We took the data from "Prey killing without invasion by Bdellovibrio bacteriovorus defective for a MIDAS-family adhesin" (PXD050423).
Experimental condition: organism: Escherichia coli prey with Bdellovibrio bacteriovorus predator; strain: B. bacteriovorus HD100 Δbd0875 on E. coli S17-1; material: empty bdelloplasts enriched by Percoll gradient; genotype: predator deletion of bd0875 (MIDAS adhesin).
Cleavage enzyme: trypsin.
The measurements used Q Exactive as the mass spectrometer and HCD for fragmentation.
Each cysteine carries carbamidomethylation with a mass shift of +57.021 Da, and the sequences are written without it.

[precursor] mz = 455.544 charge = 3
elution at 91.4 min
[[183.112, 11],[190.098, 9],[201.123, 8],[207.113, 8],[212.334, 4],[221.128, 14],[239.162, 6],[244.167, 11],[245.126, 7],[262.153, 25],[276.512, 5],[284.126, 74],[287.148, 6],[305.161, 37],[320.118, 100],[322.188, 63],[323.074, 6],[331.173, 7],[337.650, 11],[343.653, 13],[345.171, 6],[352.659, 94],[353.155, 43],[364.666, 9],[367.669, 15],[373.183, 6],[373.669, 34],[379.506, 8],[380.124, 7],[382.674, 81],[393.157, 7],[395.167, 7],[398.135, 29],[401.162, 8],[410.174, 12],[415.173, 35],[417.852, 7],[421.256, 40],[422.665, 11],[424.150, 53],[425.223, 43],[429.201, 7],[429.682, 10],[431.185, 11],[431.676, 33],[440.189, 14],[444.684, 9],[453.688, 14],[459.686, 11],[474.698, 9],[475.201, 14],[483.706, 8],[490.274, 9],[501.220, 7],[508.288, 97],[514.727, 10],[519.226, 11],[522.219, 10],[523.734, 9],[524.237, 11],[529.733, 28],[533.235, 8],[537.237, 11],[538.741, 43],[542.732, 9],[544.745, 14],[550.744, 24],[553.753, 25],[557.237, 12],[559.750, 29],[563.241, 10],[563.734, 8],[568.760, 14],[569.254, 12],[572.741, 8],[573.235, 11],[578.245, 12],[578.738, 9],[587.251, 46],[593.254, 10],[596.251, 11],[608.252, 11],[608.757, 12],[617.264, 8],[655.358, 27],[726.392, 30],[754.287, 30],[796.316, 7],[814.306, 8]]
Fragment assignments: 322.188 (y2), 421.256 (y3), 508.288 (y4), 655.358 (y5), 726.392 (y6), 440.189 (y7^2), 483.706 (y8^2), 568.760 (y10^2), 379.506 (y10^3), 417.852 (y11^3), 305.161 (y2-17), 490.274 (y4-18), 431.185 (y7-18^2), 431.676 (y7-17^2), 474.698 (y8-18^2), 559.750 (y10-18^2), 617.264 (y11-18^2), 201.123 (a2)
Peptide: LDGLSDAFSVFR and a calcium ion in place of two protons (+37.947 Da), position not fixed by the fragments [90%]
Precursor neutral mass: 1363.610 Da